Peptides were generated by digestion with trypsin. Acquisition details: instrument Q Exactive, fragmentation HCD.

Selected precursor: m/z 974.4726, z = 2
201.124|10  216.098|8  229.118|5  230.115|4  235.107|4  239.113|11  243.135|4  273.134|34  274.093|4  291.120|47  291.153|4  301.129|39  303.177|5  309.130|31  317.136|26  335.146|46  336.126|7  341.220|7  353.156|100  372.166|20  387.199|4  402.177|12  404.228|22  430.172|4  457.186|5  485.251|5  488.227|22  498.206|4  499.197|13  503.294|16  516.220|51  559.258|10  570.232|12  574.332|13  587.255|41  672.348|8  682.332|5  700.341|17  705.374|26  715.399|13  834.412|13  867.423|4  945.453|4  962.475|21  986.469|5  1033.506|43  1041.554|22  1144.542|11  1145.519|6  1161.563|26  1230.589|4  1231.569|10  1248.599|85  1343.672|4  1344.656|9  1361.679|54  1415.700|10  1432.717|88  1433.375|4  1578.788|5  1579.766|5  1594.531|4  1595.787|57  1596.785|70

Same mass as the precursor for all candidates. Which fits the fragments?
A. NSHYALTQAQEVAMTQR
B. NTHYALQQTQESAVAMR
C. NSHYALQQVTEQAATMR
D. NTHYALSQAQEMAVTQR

(D)
Ion types: b and y; matched: 8 for A, 9 for B, 1 for C and 19 for D.

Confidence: 99%
Peak annotations: 201.12 (internal LS), 216.10 (b2), 230.12 (internal TQ), 235.11 (internal YA), 239.11 (internal TH), 273.13 (internal HY-CO), 301.13 (internal HY), 303.18 (y2), 335.15 (b3-H2O), 336.13 (b3-NH3), 353.16 (b3), 372.17 (internal HYA), 387.20 (y3-NH3), 402.18 (internal THY), 404.23 (y3), 485.25 (internal HYAL), 488.23 (a4), 498.21 (b4-H2O), 499.20 (b4-NH3), 503.29 (y4), 516.22 (b4), 570.23 (b5-NH3), 574.33 (y5), 587.26 (b5), 672.35 (y12-H2O^2), 682.33 (b6-H2O), 700.34 (b6), 705.37 (y6), 834.41 (y7), 945.45 (y8-NH3), 962.48 (y8), 986.47 (b9), 1033.51 (y9), 1144.54 (y10-NH3), 1161.56 (y10), 1230.59 (y11-H2O), 1231.57 (y11-NH3), 1248.60 (y11), 1343.67 (y12-H2O), 1344.66 (y12-NH3), 1361.68 (y12), 1415.70 (y13-NH3), 1432.72 (y13), 1595.79 (y14), 1596.79 (y14+i)